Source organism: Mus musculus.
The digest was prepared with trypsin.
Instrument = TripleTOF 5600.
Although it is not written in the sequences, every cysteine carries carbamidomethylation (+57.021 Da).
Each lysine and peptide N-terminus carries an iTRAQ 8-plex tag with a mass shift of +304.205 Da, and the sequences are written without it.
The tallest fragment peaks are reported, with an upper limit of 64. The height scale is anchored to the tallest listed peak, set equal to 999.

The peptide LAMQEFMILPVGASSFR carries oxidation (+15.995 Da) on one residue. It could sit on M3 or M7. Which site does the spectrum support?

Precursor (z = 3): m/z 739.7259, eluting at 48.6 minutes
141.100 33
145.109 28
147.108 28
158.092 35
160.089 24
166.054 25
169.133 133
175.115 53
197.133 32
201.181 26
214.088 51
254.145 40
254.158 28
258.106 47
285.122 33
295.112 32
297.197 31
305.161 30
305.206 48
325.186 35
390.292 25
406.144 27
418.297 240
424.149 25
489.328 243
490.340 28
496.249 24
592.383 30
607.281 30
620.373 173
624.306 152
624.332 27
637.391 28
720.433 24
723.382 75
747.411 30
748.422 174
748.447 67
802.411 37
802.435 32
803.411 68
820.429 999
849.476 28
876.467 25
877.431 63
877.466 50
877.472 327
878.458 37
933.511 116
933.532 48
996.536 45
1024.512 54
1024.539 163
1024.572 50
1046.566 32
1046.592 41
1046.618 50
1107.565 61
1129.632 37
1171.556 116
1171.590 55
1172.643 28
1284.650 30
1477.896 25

Agreement with b3 at 620.373, b4 at 748.422 and b5 at 877.472 is found for M7 but not for M3. The modification sits at M7, so the peptide is LAMQEFM(ox)ILPVGASSFR.

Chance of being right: 0.99
Labelled peaks: 158.092 = y1-NH3 | 258.106 = int QE | 295.112 = int FM(ox) | 305.161 = y2-NH3 | 325.186 = int PVGA | 406.144 = int EFM(ox)-H2O | 418.297 = b1 | 424.149 = int EFM(ox) | 489.328 = b2 | 496.249 = y4 | 592.383 = a3 | 607.281 = y6-NH3 | 620.373 = b3 | 624.306 = y6 | 720.433 = a4 | 723.382 = y7 | 748.422 = b4 | 802.411 = y8-H2O | 803.411 = y8-NH3 | 820.429 = y8 | 849.476 = a5 | 877.472 = b5 | 933.511 = y9 | 1024.539 = b6 | 1046.592 = y10 | 1129.632 = y11-CH4SO | 1171.590 = b7 | 1284.650 = b8